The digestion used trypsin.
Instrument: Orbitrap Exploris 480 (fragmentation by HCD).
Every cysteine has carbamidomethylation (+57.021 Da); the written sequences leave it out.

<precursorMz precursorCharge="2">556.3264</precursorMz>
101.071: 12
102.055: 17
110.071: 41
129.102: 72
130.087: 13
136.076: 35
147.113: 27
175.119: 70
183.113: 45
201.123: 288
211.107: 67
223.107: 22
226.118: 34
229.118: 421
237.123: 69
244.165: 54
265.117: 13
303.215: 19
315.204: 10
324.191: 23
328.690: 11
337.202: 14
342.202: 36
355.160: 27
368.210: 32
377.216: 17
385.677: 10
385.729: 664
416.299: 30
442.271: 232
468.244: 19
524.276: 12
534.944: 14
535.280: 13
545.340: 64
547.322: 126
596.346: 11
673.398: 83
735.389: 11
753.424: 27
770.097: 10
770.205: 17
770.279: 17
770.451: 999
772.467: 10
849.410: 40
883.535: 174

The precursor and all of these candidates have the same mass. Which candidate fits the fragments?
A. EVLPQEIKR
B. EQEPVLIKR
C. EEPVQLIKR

Selected: A, EVLPQEIKR. The counts of b and y ions that match are 12 for A, 3 for B and 3 for C.

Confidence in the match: 99%
Fragment annotation: y1 175.12; y2 303.22; y3 416.30; y4 545.34; y5 673.40; y5^2 337.20; y6 770.45; y6^2 385.73; y7 883.54; y7^2 442.27; b2 229.12; b3 342.20; y5-NH3^2 328.69; y6-NH3 753.42; y6-NH3^2 377.22; b2-H2O 211.11; b3-H2O 324.19; a1 102.06; a2 201.12; precursor-H2O^2 547.32; internal PQ 226.12; internal PQE 355.16; internal LPQE 468.24; imm(Q) 101.07